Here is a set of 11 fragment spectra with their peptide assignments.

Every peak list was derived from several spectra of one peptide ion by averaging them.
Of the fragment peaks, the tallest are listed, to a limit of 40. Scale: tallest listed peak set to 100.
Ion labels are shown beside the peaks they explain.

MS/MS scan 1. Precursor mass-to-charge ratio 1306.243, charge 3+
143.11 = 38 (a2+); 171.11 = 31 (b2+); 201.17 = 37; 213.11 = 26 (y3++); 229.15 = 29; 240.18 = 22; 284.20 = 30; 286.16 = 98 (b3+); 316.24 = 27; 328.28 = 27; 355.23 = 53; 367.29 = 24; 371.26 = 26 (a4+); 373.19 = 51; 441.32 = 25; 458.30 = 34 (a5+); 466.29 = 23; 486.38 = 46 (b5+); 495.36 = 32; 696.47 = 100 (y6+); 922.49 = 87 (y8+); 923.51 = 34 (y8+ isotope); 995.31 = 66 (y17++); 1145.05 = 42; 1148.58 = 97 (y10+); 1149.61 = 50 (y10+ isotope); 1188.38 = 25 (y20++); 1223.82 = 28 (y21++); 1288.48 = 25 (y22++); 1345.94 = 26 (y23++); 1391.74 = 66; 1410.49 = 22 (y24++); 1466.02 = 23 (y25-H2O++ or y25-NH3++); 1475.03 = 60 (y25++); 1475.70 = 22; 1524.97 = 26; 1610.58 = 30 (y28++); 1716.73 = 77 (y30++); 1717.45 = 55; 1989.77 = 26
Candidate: GLDLSPDATVEEDEAEEQPEVEEKEPEPEPSSYDK, 85%; else other, 15%
PTMs: none; Calculated mass: 3915.7069 Da; Cleavages seen: 15 of 34

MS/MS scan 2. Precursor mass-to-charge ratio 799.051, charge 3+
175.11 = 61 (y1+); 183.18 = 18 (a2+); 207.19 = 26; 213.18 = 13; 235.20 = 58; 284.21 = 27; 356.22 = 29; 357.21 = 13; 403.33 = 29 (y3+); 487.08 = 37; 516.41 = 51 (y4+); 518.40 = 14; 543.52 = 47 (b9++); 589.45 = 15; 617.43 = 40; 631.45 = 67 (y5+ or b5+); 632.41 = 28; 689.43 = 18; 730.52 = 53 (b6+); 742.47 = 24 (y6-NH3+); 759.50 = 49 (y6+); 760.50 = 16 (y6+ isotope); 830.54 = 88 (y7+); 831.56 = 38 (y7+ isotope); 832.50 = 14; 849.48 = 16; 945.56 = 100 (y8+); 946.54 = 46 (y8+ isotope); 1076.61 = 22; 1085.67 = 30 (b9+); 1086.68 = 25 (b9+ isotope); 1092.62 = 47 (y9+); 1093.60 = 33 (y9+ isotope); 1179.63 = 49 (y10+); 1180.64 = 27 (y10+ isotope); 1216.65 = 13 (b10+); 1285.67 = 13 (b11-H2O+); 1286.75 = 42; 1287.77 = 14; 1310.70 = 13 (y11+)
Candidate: IPWPHVPEEMSFDAQDLIDR, 99%
PTMs: none; Calculated mass: 2394.1314 Da; Cleavages seen: 10 of 19

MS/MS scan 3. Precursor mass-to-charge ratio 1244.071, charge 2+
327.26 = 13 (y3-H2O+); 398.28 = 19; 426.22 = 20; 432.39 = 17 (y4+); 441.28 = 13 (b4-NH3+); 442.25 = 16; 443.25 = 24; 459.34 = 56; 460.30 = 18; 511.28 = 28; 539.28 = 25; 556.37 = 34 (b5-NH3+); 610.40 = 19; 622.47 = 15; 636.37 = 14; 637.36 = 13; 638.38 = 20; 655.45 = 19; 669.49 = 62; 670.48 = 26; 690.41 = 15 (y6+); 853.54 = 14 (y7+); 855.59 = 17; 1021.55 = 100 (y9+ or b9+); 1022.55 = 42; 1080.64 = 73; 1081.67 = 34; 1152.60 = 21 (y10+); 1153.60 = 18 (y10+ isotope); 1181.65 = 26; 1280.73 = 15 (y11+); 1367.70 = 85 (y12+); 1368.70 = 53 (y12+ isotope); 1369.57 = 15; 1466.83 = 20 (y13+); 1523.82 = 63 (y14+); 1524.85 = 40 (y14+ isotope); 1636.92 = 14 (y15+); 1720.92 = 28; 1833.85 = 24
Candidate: ISQEDDYLGVSQMPAYEESLGR, 90%
PTMs: none; Calculated mass: 2486.1271 Da; Cleavages seen: 9 of 21

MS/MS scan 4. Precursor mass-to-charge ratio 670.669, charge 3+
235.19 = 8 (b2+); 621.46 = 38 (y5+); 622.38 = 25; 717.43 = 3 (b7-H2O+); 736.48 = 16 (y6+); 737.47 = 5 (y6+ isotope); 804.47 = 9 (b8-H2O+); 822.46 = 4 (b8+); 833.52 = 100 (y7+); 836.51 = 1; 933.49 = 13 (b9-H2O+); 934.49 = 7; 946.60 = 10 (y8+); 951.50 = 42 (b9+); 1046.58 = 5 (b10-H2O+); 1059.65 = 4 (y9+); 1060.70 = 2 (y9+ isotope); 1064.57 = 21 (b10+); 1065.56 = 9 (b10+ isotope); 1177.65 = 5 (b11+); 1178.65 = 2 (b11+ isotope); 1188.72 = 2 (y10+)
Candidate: HPSDANLSELLPDGFLER, 90%
PTMs: none; Calculated mass: 2008.9854 Da; Cleavages seen: 7 of 17

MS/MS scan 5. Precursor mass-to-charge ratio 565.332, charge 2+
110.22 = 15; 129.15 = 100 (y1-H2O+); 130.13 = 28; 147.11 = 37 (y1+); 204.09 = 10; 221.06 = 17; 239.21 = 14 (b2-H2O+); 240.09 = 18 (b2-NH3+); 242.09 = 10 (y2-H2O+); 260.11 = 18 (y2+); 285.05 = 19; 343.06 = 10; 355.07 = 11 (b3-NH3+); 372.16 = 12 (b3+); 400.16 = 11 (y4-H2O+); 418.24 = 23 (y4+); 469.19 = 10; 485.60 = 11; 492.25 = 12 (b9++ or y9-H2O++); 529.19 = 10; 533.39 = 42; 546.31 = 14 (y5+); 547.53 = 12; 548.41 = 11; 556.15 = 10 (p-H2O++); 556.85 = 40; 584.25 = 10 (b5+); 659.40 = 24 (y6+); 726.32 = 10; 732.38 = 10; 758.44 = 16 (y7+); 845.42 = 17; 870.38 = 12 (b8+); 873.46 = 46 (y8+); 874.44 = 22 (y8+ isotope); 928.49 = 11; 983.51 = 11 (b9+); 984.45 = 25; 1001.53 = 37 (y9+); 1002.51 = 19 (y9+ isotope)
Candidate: KQDVLQGTIK, 99%
PTMs: none; Calculated mass: 1128.6503 Da; Cleavages seen: 8 of 9

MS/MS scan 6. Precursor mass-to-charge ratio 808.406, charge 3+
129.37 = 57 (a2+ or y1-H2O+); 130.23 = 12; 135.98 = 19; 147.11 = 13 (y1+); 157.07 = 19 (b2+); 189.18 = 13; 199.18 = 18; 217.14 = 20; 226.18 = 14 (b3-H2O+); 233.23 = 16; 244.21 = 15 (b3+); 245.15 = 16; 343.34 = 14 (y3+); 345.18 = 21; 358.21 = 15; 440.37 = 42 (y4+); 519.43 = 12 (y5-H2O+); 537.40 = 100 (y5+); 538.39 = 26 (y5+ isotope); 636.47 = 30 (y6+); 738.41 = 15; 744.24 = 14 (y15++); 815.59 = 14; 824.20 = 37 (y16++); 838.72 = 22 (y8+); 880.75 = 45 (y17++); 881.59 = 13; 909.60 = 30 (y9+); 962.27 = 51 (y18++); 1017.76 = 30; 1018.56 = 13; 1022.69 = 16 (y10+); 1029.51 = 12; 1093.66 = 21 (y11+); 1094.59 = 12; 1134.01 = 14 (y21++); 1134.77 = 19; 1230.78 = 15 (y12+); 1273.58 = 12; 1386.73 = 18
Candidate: GVSEQYLC(+57.02)NAAHAIASDVPPPVK, 99%
PTMs: carbamidomethylation on C8; Calculated mass: 2422.1951 Da; Cleavages seen: 16 of 22

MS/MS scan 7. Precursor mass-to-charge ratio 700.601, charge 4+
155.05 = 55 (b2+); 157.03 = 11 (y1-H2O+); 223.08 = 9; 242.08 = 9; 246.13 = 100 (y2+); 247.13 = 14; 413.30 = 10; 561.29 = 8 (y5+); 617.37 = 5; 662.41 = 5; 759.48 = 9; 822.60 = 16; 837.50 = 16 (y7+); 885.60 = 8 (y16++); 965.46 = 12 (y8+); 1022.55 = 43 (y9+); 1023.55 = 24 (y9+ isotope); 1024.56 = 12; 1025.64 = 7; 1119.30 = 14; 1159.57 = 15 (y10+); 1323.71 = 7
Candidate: GPYSLLDQRPSIANQHGQLYEADAR, 90%
PTMs: none; Calculated mass: 2798.3736 Da; Cleavages seen: 8 of 24; From protein: Globulin-1 S allele (GLB1, P15590); Residues: 309-333

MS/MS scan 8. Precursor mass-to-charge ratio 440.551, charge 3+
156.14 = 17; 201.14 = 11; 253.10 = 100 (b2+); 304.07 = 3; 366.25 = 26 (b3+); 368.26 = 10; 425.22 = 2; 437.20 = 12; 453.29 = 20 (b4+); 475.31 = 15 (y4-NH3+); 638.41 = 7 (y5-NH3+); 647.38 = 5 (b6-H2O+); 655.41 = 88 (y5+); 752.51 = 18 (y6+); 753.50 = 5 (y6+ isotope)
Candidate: HDLSDPYGFLR, 99%
PTMs: none; Calculated mass: 1318.6306 Da; Cleavages seen: 5 of 10

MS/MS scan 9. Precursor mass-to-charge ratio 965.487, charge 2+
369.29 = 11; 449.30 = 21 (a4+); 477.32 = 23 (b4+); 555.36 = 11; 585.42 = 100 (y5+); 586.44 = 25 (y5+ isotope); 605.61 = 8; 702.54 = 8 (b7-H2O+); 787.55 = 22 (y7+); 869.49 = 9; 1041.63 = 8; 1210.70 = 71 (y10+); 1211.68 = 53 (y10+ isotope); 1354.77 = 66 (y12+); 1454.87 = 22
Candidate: FSEIVGSPYYMAPEVLK, 90%
PTMs: none; Calculated mass: 1928.9594 Da; Cleavages seen: 5 of 16

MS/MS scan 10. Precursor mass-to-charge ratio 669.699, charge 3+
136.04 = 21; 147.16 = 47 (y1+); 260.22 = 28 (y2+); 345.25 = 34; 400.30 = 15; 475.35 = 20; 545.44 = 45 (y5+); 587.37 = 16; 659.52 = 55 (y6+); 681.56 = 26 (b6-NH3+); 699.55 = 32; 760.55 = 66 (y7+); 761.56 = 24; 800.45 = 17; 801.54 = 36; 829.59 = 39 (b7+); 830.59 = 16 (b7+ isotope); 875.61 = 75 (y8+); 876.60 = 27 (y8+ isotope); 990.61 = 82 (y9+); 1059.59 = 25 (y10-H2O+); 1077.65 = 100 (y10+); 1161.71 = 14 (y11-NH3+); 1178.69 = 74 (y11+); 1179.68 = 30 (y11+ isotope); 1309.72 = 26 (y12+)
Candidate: KIPFVIMTSDDTNALTIK, 99%
PTMs: none; Calculated mass: 2006.0758 Da; Cleavages seen: 10 of 17

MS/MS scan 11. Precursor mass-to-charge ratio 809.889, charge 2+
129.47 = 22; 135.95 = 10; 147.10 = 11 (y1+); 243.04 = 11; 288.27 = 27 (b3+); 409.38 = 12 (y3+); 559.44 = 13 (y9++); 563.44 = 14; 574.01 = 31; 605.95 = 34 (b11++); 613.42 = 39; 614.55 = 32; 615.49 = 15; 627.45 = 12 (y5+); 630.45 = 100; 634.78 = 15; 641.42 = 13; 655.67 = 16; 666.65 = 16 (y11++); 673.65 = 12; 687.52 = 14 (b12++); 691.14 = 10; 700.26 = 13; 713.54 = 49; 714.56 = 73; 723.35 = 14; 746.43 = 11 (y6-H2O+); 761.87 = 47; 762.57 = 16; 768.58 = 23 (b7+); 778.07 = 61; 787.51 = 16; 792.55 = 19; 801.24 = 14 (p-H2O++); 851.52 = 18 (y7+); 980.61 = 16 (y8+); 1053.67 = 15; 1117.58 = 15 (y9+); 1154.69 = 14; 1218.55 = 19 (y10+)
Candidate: GVMLTHESHAM(+15.99)YVK, 99%
PTMs: oxidation on M11; Calculated mass: 1617.7643 Da; Cleavages seen: 9 of 13

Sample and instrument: Taxon: Zea mays. Note that fragmentation was by HCD. Fragments were measured at unit resolution, so match them within 0.5 m/z.